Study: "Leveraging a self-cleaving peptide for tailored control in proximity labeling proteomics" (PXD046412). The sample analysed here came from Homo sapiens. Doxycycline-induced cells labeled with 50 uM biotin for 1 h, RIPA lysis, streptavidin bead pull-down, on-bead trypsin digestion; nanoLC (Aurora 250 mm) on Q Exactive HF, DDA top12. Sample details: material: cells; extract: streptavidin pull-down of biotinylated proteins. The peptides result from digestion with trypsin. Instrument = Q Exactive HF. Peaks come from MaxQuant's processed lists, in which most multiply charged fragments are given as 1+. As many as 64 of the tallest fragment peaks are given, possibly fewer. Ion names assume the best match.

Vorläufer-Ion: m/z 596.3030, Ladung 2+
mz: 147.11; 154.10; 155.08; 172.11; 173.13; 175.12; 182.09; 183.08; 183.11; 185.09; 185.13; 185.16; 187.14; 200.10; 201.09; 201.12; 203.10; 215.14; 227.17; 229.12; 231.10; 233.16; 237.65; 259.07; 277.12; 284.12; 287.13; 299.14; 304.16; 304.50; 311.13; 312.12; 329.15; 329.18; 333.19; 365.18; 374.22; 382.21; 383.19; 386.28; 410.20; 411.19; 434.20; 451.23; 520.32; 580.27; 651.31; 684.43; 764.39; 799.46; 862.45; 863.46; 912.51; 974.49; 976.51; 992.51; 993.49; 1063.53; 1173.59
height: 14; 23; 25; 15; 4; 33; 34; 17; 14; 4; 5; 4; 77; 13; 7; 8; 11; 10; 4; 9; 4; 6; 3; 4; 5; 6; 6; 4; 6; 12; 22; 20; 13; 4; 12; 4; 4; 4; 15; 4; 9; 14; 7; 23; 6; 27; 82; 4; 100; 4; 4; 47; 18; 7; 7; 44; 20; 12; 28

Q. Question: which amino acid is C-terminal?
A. R, that is, arginine.

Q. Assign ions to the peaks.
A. 764.39 y6, 651.31 y5, 863.46 y7, 992.51 y8, 182.09 b2-H2O, 175.12 y1, 580.27 y4, 451.23 y3, 311.13 b3-H2O, 312.12 b3-NH3, 183.08 b2-NH3, 172.11 a2, 411.19 b4-NH3, 329.15 b3, 200.10 b2, 1063.53 y9, 410.20 b4-H2O, 229.12 int EV, 201.12 int EV-CO, 434.20 y3-NH3, 974.49 y8-H2O, 201.09 int AE, 304.16 y2, 287.13 y2-NH3, 277.12 int EF, 185.13 int LA

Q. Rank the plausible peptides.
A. QAEVLAEFER [99%]